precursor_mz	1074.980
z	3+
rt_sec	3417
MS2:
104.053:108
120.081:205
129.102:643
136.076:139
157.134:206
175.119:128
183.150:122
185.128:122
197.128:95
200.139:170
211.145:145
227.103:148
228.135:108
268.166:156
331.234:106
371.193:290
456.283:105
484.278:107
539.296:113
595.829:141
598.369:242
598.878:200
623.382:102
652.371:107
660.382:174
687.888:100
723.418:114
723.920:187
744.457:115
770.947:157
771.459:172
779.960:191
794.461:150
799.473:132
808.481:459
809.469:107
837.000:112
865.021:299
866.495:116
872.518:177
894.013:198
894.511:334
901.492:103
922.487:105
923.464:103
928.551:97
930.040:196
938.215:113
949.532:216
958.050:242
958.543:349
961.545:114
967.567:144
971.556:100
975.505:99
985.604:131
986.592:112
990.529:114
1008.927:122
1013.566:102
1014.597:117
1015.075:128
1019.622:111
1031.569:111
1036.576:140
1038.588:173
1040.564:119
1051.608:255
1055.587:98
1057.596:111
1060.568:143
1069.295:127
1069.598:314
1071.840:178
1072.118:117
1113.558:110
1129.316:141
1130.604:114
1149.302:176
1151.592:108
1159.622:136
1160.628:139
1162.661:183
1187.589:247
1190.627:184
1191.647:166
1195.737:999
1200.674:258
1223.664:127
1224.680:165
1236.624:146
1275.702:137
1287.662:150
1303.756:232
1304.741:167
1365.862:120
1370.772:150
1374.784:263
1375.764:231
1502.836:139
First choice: AKALMIFTRQLATLIDAGLPLLQSLNVLAK
Assignment confidence: 90%
Runners-up: none
Theoretical neutral mass: 3221.8938 Da
Source protein: Type II secretion system protein (Amuc_1584, B2ULL7)
Order not shown by the fragments: A1-K2, A3-T13, I15-D16, P20-L21, S24-V27, L28-K30
Marked peaks: 104.05: Imm-M; 120.08: Imm-F; 129.10: y1-H2O; 200.14: b2; 268.17: internal GLP; 331.23: y3; 598.37: y11++; 723.42: b13++; 723.92: b13++ isotope; 744.46: y7; 770.95: b14-H2O++; 779.96: b14++; 872.52: y8; 894.01: b16++; 894.51: b16++ isotope; 949.53: b18-NH3++; 958.05: b18++; 985.60: y9; 1014.60: b19++; 1069.30: precursor-NH3+++; 1195.74: y11; 1365.86: y13

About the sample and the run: Sample from Akkermansia muciniphila ATCC BAA-835. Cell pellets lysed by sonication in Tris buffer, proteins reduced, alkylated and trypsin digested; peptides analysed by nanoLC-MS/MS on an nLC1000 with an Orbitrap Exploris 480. Recorded for this sample: strain: MucT (ATCC BAA-835); material: cells; medium: basal medium; treatment: vehicle control; time: 12 h. Protein digestion was performed with trypsin. Setup: Orbitrap Exploris 480, HCD.